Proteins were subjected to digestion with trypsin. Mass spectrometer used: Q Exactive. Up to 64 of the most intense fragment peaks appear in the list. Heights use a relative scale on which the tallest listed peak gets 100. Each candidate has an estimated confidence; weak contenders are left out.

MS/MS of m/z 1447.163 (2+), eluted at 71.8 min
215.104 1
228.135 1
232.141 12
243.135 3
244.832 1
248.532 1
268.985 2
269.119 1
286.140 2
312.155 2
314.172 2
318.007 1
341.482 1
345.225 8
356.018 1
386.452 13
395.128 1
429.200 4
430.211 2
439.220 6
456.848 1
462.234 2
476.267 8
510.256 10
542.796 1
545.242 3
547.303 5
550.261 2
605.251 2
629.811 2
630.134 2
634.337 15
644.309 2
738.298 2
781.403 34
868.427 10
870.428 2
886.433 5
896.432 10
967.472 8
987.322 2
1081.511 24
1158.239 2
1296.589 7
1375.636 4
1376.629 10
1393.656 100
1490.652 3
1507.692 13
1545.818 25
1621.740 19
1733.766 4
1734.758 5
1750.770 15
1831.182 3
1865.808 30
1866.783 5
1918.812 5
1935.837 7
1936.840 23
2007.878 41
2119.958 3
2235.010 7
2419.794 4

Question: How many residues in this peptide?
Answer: 27 residues long.

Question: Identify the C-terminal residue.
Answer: R = arginine.

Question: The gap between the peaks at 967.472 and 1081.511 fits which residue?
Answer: gap=114.039; residue=asparagine (N); residue mass=114.043

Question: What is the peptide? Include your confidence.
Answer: ELVDAMNLAADENNPSQNADFSAMLGR
Certainty: 0.99

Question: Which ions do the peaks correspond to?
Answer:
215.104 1 VD internal
228.135 1 NL internal
232.141 12 y2
243.135 3 b2
244.832 1 unassigned
248.532 1 unassigned
268.985 2 unassigned
269.119 1 unassigned
286.140 2 VDA internal
312.155 2 unassigned
314.172 2 unassigned
318.007 1 unassigned
341.482 1 unassigned
345.225 8 y3
356.018 1 unassigned
386.452 13 unassigned
395.128 1 unassigned
429.200 4 unassigned
430.211 2 AMNL internal
439.220 6 b4-H2O
456.848 1 unassigned
462.234 2 unassigned
476.267 8 y4
510.256 10 b5-H2O
542.796 1 unassigned
545.242 3 unassigned
547.303 5 y5
550.261 2 unassigned
605.251 2 unassigned
629.811 2 unassigned
630.134 2 unassigned
634.337 15 y6
644.309 2 unassigned
738.298 2 unassigned
781.403 34 y7
868.427 10 b8-H2O
870.428 2 unassigned
886.433 5 b8
896.432 10 y8
967.472 8 y9
987.322 2 unassigned
1081.511 24 y10
1158.239 2 unassigned
1296.589 7 y12
1375.636 4 y13-H2O
1376.629 10 y13-NH3
1393.656 100 y13
1490.652 3 y14-NH3
1507.692 13 y14
1545.818 25 unassigned
1621.740 19 y15
1733.766 4 y16-NH3
1734.758 5 y16-NH3+i
1750.770 15 y16
1831.182 3 unassigned
1865.808 30 y17
1866.783 5 unassigned
1918.812 5 y18-H2O
1935.837 7 unassigned
1936.840 23 y18
2007.878 41 y19
2119.958 3 unassigned
2235.010 7 y21
2419.794 4 unassigned